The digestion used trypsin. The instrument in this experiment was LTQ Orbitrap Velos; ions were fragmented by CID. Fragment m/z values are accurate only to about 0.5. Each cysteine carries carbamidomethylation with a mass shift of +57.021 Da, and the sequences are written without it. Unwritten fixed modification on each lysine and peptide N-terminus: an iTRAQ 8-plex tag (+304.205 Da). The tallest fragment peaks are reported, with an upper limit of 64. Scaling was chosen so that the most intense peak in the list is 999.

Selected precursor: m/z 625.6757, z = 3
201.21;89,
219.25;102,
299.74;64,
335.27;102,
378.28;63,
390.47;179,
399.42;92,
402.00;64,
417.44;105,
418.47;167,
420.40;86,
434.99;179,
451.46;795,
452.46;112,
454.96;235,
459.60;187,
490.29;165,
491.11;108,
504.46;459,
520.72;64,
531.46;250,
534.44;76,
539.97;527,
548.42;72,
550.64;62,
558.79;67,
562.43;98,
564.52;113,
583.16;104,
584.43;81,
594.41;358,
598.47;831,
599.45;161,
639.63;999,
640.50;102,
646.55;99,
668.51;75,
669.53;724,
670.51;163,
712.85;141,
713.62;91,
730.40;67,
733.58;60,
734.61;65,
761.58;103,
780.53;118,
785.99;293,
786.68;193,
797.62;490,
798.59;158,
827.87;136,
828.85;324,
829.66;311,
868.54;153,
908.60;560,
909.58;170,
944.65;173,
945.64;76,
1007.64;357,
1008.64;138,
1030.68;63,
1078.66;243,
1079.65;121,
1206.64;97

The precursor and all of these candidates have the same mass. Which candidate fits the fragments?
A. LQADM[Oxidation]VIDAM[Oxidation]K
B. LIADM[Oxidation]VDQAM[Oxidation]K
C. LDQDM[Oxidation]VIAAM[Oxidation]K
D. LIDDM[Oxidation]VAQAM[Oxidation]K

Answer: D

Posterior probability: 99%
Identified fragments: y1+ (451.46), y2+ (598.47), y2++ (299.74), y3+ (669.53), y3++ (335.27), y4+ (797.62), y4++ (399.42), y5+ (868.54), y5++ (434.99), b1+ (418.47), b2+ (531.46), b3+ (646.55), b4+ (761.58), b5+ (908.60), b5++ (454.96), b6+ (1007.64), b6++ (504.46), b7+ (1078.66), b7++ (539.97), b8+ (1206.64), b9++ (639.63), b10++ (712.85), y4-NH3+ (780.53), a4+ (733.58), y1+ isotope (452.46), y2+ isotope (599.45), y3+ isotope (670.51), y4+ isotope (798.59), b5+ isotope (909.58), b6+ isotope (1008.64), b7+ isotope (1079.65)